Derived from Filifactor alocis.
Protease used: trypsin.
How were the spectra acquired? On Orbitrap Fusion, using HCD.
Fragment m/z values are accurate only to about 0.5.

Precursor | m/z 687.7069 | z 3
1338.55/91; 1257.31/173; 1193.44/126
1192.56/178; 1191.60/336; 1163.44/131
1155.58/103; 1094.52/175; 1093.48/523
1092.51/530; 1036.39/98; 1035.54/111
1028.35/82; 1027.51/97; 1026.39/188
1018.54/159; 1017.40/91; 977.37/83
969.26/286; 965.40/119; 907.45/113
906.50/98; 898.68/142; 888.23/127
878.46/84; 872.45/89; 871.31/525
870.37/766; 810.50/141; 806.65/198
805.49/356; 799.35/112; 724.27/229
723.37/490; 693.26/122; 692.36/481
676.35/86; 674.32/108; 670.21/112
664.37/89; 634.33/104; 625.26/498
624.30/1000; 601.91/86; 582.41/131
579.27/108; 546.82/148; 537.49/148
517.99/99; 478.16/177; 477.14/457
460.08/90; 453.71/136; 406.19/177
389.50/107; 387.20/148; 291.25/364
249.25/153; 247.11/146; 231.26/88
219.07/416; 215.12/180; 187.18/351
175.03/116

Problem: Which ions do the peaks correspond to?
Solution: [(187.18, "a2"), (215.12, "b2"), (291.25, "y3"), (406.19, "y4"), (453.71, "b8^2"), (477.14, "y5"), (478.16, "y5 iso1"), (546.82, "b10^2"), (579.27, "b5"), (624.30, "y6"), (625.26, "y6 iso1"), (664.37, "a6"), (674.32, "b6-18"), (676.35, "y13-18^2"), (692.36, "b6"), (693.26, "b6 iso1"), (723.37, "y7"), (724.27, "y7 iso1"), (805.49, "b7"), (806.65, "b7 iso1"), (810.50, "y15^2"), (870.37, "y8"), (871.31, "y8 iso1"), (878.46, "a8"), (906.50, "b8"), (1018.54, "b9-17"), (1026.39, "y10"), (1027.51, "y10 iso1"), (1035.54, "b9"), (1092.51, "b10"), (1155.58, "y11"), (1191.60, "b11"), (1192.56, "b11 iso1"), (1338.55, "b12")]

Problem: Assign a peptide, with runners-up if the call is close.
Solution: TLVQHILTEGVFVFADGSK [very strong]

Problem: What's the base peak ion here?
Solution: The ion at m/z 624.30 is y6, corresponding to the last 6 residues (FADGSK), charge 1+.

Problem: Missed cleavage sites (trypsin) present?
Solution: The peptide contains none.

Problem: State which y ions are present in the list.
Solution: y3, y4, y5, y6, y7, y8, y10, y11 and y15.

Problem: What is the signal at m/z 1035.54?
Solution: The signal at m/z 1035.54 is annotated b9: the first 9 residues (TLVQHILTE), charge 1+.